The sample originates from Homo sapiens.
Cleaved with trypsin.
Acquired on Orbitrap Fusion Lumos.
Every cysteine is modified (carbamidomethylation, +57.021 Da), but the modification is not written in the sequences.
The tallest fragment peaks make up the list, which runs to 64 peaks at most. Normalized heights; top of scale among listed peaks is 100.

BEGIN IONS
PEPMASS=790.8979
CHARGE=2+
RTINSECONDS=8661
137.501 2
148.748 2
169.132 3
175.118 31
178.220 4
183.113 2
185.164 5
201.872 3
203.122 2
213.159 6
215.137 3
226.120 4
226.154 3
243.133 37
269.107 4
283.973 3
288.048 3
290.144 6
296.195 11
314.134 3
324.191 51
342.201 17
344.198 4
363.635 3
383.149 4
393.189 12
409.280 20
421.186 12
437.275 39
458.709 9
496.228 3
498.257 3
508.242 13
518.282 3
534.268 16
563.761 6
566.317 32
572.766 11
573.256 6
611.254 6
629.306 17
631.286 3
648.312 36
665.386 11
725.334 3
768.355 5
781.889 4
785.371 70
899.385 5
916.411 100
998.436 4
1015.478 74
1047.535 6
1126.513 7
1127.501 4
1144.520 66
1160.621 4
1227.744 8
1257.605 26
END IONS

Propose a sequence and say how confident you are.
(pyro)-QLVLEVMHNLMDR (confidence 99%)

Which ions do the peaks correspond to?
175.118  y1 +R
290.144  y2 +D
421.186  y3 +M
534.268  y4 +L
648.312  y5 +N
785.371  y6 +H
393.189  y6^2
916.411  y7 +M
458.709  y7^2
1015.478  y8 +V
508.242  y8^2
1144.520  y9 +E
572.766  y9^2
1257.605  y10 +L
629.306  y10^2
324.191  b3 +(pyro)-QLV
437.275  b4 +L
566.317  b5 +E
665.386  b6 +V
1047.535  b9 +MHN
1160.621  b10 +L
631.286  y5-NH3
899.385  y7-NH3
1126.513  y9-H2O
1127.501  y9-NH3
563.761  y9-H2O^2
296.195  a3
409.280  a4
781.889  p-H2O^2
185.164  internal LV-CO
213.159  internal LV
215.137  internal LE-CO
243.133  internal LE
269.107  internal MH
342.201  internal VLE
383.149  internal MHN

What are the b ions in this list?
b3, b4, b5, b6, b9 and b10.

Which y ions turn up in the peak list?
y1, y2, y3, y4, y5, y6, y7, y8, y9 and y10.